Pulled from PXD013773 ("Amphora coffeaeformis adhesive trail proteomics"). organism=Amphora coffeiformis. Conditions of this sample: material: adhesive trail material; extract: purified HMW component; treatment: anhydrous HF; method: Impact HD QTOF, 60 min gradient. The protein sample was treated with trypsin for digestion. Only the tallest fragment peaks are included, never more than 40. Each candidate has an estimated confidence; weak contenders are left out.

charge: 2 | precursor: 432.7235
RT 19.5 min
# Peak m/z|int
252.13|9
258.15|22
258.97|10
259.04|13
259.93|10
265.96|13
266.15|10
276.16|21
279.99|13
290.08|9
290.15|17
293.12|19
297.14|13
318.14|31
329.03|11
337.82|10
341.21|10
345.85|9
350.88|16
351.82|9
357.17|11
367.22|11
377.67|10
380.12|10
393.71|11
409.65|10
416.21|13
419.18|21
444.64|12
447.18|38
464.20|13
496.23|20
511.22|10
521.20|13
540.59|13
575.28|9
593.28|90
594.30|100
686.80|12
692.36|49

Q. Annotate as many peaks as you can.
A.
276.16	y2
496.23	y4
593.28	y5
692.36	y6
258.15	y2-H2O
575.28	y5-H2O

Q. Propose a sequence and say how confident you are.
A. TAVPGYEK (0.98)

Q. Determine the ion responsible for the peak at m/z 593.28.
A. m/z 593.28 = y5; the last 5 residues (PGYEK), charge 1+.